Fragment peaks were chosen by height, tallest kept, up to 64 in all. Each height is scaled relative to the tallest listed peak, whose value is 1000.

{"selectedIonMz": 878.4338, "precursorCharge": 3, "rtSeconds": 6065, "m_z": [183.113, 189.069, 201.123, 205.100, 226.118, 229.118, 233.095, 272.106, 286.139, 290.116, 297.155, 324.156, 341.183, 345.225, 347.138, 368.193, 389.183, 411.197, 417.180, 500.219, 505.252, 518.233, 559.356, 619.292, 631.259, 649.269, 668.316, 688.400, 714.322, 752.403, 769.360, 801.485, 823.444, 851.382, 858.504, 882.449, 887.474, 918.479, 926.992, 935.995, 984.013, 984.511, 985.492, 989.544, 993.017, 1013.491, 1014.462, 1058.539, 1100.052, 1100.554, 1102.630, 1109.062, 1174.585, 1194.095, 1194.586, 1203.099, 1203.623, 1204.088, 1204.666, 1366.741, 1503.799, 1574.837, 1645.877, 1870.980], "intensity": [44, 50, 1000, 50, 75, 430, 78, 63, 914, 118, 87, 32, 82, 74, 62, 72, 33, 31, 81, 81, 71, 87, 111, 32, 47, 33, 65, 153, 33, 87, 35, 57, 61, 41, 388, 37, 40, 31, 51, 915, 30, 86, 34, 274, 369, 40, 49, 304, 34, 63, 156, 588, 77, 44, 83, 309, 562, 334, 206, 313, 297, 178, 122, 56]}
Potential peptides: {"DLGMTMNPQAAHYTLMGIETLGLR": 0.99}
Modified residues: none
Monoisotopic mass: 2632.2811 Da
Mass error: -0.6 ppm
Cleavages seen: 18 of 23
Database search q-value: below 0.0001
Observed mass: 2632.280 Da
Ions assigned:
m/z 189.069: internal-GM
m/z 201.123: a2
m/z 205.100: internal-MT-CO
m/z 226.118: internal-PQ
m/z 229.118: b2
m/z 233.095: internal-MT
m/z 272.106: internal-GMT-H2O
m/z 286.139: b3
m/z 290.116: internal-GMT
m/z 297.155: internal-PQA
m/z 345.225: y3
m/z 347.138: internal-TMN
m/z 368.193: internal-PQAA
m/z 389.183: a4
m/z 411.197: internal-NPQA
m/z 417.180: b4
m/z 500.219: b5-H2O
m/z 505.252: internal-PQAAH
m/z 518.233: b5
m/z 559.356: y5
m/z 631.259: b6-H2O
m/z 649.269: b6
m/z 668.316: internal-PQAAHY
m/z 688.400: y6
m/z 752.403: y13 2+
m/z 801.485: y7
m/z 823.444: y15 2+
m/z 858.504: y8
m/z 887.474: y16 2+
m/z 926.992: y17-H2O 2+
m/z 935.995: y17 2+
m/z 984.013: y18-H2O 2+
m/z 984.511: y18-NH3 2+
m/z 989.544: y9
m/z 993.017: y18 2+
m/z 1058.539: y19 2+
m/z 1100.052: y20-H2O 2+
m/z 1100.554: y20-NH3 2+
m/z 1102.630: y10
m/z 1109.062: y20 2+
m/z 1174.585: y21 2+
m/z 1194.095: y22-H2O 2+
m/z 1194.586: y22-NH3 2+
m/z 1203.099: y22 2+
m/z 1366.741: y12
m/z 1503.799: y13
m/z 1574.837: y14
m/z 1645.877: y15
m/z 1870.980: y17

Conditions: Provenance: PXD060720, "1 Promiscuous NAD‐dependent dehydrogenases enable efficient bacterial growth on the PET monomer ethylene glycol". The biological material was derived from Paracoccus denitrificans SD1. Experimental condition: material: cells. Enzyme used for proteolysis: trypsin. Spectra were recorded on Orbitrap Exploris 480 using HCD fragmentation.